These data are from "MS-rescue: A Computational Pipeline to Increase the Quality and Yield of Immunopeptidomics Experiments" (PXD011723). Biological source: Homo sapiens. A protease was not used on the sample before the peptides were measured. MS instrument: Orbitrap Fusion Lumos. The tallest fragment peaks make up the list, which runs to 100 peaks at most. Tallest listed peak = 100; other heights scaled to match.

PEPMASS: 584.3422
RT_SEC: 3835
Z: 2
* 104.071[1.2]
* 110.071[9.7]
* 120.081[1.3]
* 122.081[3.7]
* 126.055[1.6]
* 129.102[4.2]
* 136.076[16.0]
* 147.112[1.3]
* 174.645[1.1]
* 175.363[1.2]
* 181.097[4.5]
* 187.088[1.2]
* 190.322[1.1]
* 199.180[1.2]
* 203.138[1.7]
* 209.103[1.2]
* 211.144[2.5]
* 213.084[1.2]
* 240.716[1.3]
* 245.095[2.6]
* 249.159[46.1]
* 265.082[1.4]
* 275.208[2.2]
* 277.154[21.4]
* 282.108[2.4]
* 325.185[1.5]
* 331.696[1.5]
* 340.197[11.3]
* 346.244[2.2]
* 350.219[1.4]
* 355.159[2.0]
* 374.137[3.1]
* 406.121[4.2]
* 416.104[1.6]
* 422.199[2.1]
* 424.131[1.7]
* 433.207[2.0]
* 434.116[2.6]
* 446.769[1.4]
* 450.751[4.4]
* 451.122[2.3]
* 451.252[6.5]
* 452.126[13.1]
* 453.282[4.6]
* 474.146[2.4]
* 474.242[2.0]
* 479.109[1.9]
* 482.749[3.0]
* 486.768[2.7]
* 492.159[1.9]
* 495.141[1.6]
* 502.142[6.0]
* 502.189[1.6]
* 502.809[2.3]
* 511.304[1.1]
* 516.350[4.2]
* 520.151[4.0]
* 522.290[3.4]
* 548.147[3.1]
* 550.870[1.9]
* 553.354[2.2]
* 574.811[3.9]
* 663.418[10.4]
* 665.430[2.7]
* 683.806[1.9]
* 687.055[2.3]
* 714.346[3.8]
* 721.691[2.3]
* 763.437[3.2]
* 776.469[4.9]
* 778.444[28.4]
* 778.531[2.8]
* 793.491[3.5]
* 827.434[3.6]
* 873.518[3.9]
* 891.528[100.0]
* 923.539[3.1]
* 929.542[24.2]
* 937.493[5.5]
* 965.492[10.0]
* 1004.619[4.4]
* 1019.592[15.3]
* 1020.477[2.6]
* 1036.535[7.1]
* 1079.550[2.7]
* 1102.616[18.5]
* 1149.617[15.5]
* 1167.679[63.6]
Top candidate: YIIDFGLAKK
Confidence: 99%
Other possibilities: nothing close
Modifications: none; Monoisotopic mass: 1166.6699 Da; Mass error: -0.1 ppm; Bond coverage: 8 of 9; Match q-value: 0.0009
What each peak is: y8+ 891.53, precursor+ 1167.68, a2+ 249.16, y7+ 778.44, b2+ 277.15, imm Y 136.08, y6+ 663.42, y9+ 1004.62, y1-H2O+ 129.10, y5+ 516.35, y8-H2O+ 873.52, y9++ 502.81, y3+ 346.24, y2+ 275.21, internal-IDFG 433.21, imm F 120.08, y1+ 147.11